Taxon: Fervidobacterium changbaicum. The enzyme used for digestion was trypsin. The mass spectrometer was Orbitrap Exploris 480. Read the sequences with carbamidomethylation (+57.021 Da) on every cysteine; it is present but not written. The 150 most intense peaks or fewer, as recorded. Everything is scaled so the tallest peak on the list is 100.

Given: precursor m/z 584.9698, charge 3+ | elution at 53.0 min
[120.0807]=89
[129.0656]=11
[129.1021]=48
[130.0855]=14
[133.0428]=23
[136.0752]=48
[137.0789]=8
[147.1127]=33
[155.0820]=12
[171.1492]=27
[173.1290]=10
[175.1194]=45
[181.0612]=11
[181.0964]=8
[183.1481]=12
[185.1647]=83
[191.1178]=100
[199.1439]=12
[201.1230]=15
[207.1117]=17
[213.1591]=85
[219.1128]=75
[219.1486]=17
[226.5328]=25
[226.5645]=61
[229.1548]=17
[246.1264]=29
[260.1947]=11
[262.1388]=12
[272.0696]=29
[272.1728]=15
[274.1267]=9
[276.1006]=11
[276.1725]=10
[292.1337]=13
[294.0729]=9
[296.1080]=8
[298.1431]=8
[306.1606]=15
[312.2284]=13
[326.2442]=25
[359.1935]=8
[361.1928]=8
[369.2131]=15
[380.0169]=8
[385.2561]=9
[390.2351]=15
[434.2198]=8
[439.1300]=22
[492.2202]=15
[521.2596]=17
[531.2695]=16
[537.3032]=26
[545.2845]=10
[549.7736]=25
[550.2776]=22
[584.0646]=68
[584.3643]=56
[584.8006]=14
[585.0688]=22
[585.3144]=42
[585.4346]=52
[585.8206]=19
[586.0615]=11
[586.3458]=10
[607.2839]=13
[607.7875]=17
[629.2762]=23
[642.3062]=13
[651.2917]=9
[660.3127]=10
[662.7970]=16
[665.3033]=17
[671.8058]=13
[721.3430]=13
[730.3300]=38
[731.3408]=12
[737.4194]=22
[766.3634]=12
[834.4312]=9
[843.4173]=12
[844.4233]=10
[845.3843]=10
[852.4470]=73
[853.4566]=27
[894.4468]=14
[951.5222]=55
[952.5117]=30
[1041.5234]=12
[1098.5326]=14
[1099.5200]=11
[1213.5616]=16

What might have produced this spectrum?
* VLVVEDGPTLTHGEMR, high

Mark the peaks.
175.1194 (y1+), 306.1606 (y2+), 492.2202 (y4+), 629.2762 (y5+), 730.3300 (y6+), 843.4173 (y7+), 1041.5234 (y9+), 521.2596 (y9++), 1098.5326 (y10+), 549.7736 (y10++), 1213.5616 (y11+), 607.2839 (y11++), 671.8058 (y12++), 721.3430 (y13++), 213.1591 (b2+), 312.2284 (b3+), 662.7970 (y12-H2O++), 185.1647 (a2+), 369.2131 (internal-GPTL), 550.2776 (y10++ isotope), 607.7875 (y11++ isotope), 844.4233 (y7+ isotope)

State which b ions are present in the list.
b2 and b3.

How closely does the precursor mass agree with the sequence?
The computed m/z is 584.9698; the error is therefore 0.0 ppm.

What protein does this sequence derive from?
GTPase (CBS1_02390, A0ABX5QQP5), residues 318 to 333.